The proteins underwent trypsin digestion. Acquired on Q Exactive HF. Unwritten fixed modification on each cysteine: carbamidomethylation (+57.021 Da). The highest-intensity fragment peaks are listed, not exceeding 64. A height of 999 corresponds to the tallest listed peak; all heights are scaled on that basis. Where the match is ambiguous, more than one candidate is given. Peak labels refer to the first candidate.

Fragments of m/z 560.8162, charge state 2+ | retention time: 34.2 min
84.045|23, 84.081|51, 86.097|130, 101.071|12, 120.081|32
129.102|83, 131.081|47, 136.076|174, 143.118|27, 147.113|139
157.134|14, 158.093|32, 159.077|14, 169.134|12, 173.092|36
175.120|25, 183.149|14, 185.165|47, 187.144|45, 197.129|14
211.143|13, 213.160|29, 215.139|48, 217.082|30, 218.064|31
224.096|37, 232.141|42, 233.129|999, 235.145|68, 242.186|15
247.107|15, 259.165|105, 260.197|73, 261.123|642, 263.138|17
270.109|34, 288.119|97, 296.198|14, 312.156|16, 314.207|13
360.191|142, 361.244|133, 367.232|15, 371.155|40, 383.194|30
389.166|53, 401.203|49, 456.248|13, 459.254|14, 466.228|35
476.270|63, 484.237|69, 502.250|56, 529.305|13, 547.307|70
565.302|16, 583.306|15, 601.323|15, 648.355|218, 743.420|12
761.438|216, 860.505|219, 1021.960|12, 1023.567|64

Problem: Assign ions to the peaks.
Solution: y1 (147.113); y2 (260.197); y3 (361.244); y4 (476.270); y5 (547.307); y6 (648.355); y7 (761.438); y8 (860.505); y9 (1023.567); b2 (261.123); b3 (360.191); y1-H2O (129.102); y2-H2O (242.186); a2 (233.129); int(TA) (173.092); int(VL-CO) (185.165); int(LT-CO) (187.144); int(LT-H2O) (197.129); int(VL) (213.160); int(LT) (215.139); int(DT) (217.082); int(YV-CO) (235.145); int(YV) (263.138); int(TAD-H2O) (270.109); int(TAD) (288.119); int(VLT-H2O) (296.198); int(VLT) (314.207); int(TADT) (389.166); int(LTAD) (401.203); K-NH3 immonium (84.081); L/I immonium (86.097); Y immonium (136.076)

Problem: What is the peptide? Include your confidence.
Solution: PYVLTADTLK - firm

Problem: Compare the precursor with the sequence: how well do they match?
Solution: +0.2 ppm, based on a calculated m/z of 560.8161.

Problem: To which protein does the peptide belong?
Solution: Collagen alpha-3(VI) chain (Col6a3, E9PWQ3), residues 1919 to 1928.

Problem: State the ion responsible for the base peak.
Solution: The ion a2 gives the peak at m/z 233.129; it corresponds to the first 2 residues (PY), charge 1+, minus CO.